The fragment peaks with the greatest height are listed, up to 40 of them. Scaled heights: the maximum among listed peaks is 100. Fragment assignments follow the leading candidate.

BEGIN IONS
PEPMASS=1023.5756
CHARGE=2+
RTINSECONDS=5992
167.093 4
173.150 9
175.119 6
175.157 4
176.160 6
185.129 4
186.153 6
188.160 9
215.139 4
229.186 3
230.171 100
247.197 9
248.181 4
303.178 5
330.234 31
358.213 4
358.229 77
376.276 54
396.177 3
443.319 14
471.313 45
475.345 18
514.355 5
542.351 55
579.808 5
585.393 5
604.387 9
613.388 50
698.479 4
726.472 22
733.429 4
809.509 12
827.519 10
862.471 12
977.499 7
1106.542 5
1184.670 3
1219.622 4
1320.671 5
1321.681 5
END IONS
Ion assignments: 230.17: cleaved tag, 358.23: b_1, 542.35: b_3, 376.28: y_1, 613.39: b_4, 471.31: b_2, 330.23: a_1, 726.47: b_5, 475.35: y_2, 443.32: a_2, 809.51: b_6-H2O, 862.47: y_5, 827.52: b_6, 604.39: y_3, 977.50: y_6, 585.39: a_4, 1106.54: y_7, 514.36: a_3, 1321.68: y_9 iso1, 1320.67: y_9, 185.13: int(LA), 215.14: int(LT), 733.43: y_4, 1219.62: y_8, 698.48: a_5, 1184.67: b_9
Matches:
1) [+229.1629]-QLAALTLEDEEEVK[+229.1629] (0.99)
Formula: C84[13C]8H154N18[15N]2O31 | Error: +3.3 ppm | Matched intensity: 88% | Bonds covered: 13 of 13 | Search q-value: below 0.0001 | Order not shown by the fragments: none

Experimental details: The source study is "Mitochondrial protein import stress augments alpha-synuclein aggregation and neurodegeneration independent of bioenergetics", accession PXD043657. Taxonomy: Mus musculus. Protein cleavage by trypsin. Recorded on Orbitrap Fusion Lumos.